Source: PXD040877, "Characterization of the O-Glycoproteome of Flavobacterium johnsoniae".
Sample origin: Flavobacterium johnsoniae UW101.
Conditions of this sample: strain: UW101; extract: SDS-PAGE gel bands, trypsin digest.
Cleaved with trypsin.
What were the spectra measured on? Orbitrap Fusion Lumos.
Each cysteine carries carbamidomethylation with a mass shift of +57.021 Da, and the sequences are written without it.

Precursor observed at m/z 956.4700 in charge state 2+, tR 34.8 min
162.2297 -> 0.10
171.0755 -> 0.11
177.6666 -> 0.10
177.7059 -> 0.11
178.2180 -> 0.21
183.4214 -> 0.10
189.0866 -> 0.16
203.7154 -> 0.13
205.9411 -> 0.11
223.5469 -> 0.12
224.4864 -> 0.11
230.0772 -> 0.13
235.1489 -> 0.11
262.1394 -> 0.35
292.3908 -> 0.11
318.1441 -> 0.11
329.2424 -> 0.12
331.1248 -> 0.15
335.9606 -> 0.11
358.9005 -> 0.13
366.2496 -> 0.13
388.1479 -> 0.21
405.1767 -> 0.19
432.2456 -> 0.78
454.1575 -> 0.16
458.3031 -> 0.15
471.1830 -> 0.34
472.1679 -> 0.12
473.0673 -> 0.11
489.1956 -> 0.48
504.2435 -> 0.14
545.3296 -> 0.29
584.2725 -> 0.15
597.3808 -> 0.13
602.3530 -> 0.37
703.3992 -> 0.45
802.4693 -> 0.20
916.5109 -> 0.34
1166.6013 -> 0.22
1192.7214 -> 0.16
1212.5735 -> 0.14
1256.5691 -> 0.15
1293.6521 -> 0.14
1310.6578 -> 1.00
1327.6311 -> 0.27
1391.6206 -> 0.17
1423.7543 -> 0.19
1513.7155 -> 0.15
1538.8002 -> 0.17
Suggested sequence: TGTNDIGSSYNVTGIGIDK - 99%
Modifications: none
Calculated mass: 1910.9222 Da
Explained intensity: 57%
Cleavages seen: 10 of 18
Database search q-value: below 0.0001
From protein: Peptidase family M4, thermolysin (Fjoh_0886, A5FLJ5)
Stretches of unproven order: T1-D5, G7-S8, S9-Y10, G16-I17, D18-K19
What each peak is: 262.1394 -> y2, 432.2456 -> y4, 545.3296 -> y5, 602.3530 -> y6, 703.3992 -> y7, 802.4693 -> y8, 916.5109 -> y9, 1166.6013 -> y11, 1310.6578 -> y13, 1423.7543 -> y14, 489.1956 -> b5, 471.1830 -> b5-H2O, 472.1679 -> b5-NH3, 584.2725 -> b6-H2O, 230.0772 -> internal ND, 331.1248 -> internal TND, 388.1479 -> internal GTND